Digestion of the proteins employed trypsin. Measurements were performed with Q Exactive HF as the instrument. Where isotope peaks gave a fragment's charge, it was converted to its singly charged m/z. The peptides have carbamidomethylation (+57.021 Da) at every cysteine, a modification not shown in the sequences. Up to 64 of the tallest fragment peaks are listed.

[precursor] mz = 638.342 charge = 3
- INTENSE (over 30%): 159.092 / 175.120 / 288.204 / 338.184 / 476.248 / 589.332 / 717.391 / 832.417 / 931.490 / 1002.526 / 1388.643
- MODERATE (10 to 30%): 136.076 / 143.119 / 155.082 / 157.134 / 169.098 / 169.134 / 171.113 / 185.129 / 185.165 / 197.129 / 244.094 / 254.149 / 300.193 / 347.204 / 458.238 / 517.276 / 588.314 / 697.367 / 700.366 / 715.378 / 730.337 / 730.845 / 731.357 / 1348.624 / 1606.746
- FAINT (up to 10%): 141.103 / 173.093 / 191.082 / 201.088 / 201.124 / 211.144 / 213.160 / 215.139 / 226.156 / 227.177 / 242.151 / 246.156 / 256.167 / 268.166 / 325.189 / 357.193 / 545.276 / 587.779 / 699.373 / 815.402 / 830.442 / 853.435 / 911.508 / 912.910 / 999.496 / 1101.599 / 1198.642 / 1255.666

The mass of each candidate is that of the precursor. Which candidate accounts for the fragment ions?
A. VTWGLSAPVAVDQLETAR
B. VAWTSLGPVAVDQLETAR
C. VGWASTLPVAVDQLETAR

The answer is B. Matched fragment ions of the b and y series: 14 for A, 18 for B and 13 for C.

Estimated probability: 99%
Annotated peaks:
- 175.120: y1
- 246.156: y2
- 347.204: y3
- 476.248: y4
- 589.332: y5
- 717.391: y6
- 832.417: y7
- 931.490: y8
- 1002.526: y9
- 1101.599: y10
- 1198.642: y11
- 1255.666: y12
- 171.113: b2
- 357.193: b3
- 458.238: b4
- 545.276: b5
- 715.378: b7
- 911.508: b9
- 699.373: y6-H2O
- 700.366: y6-NH3
- 697.367: b7-H2O
- 143.119: a2
- 517.276: a5
- 155.082: GP internal
- 169.134: PV-CO internal
- 173.093: TA internal
- 197.129: PV internal
- 201.124: SL internal
- 242.151: QL internal
- 244.094: DQ internal
- 254.149: GPV internal
- 268.166: LGP internal
- 325.189: GPVA internal
- 159.092: Imm-W